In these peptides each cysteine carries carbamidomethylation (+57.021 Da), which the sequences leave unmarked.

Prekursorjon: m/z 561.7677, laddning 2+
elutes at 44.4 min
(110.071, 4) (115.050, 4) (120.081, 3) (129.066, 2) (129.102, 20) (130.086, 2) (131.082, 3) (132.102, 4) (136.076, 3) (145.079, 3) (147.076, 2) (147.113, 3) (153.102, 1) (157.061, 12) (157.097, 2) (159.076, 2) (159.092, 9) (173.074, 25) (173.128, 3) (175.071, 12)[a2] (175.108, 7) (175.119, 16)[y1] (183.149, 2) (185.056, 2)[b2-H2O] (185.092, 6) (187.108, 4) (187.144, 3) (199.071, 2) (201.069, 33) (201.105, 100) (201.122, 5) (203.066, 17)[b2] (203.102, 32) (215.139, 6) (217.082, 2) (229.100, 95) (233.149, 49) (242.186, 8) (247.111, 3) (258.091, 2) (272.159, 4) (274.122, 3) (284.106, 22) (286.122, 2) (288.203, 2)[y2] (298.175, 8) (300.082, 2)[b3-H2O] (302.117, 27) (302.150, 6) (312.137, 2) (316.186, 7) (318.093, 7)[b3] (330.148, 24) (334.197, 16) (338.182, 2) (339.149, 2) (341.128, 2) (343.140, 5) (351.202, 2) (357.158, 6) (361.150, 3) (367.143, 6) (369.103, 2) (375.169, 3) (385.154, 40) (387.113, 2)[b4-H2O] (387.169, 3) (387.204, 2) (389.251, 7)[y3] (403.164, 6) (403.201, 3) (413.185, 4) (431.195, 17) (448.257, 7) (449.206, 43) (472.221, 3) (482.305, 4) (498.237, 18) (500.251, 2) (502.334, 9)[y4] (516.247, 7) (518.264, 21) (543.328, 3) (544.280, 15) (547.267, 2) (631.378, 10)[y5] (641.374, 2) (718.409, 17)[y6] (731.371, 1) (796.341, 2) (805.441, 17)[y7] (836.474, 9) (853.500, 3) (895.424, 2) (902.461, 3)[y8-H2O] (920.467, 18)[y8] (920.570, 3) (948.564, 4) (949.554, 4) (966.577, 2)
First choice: SDDSSELTIR
How sure: very strong, 99%
Modified residues: none
Elemental formula: C44H75N13O21
Bonds covered: 8 of 9
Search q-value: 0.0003
Organism: Bos taurus
Neutral mass: 1121.521 Da
Termini: one end was not made by the enzyme
Order not shown by the fragments: S1-D2

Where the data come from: Organism of origin: Bos taurus. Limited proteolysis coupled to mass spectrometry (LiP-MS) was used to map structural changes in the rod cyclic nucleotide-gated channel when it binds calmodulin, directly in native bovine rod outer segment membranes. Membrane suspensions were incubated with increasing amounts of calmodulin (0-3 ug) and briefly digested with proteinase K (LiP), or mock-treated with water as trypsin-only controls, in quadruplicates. Experimental condition: material: rod outer segment membranes. Digestion of the proteins employed trypsin. Recorded with HCD fragmentation (instrument: Orbitrap Exploris 480).